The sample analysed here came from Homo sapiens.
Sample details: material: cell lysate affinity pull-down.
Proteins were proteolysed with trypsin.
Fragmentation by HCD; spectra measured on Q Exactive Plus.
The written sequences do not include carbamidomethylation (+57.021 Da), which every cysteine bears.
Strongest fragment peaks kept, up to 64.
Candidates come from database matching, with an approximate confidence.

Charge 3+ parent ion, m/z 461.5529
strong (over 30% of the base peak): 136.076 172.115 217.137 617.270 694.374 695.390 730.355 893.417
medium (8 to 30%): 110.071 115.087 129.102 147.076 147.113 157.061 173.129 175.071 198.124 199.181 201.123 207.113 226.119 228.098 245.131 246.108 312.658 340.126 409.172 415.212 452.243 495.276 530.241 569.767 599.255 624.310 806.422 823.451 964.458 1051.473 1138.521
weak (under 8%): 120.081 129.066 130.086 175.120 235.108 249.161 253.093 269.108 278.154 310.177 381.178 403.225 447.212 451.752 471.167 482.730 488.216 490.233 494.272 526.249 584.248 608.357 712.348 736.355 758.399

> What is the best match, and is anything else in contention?
MLSSAYISDHMK
Confidence in the match: 99%
Could also be: none found

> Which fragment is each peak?
immonium H: 110.071
y1-H2O: 129.102
y1-NH3: 130.086
immonium Y: 136.076
internal-SS-CO: 147.076
y1: 147.113
internal-SS-H2O: 157.061
internal-LS-CO: 173.129
internal-SS: 175.071
internal-LS: 201.123
internal-AY-CO: 207.113
a2: 217.137
internal-SSA-H2O: 228.098
internal-AY: 235.108
b2: 245.131
internal-SSA: 246.108
internal-DH: 253.093
internal-HM: 269.108
y2: 278.154
internal-SDH: 340.126
internal-SSAY: 409.172
y3: 415.212
y7 2+: 447.212
internal-SDHM: 471.167
y8 2+: 482.730
b5: 490.233
y9 2+: 526.249
y4: 530.241
y10 2+: 569.767
y5-H2O: 599.255
y5: 617.270
y6-H2O: 712.348
y6: 730.355
y7: 893.417
y8: 964.458
y9: 1051.473
y10: 1138.521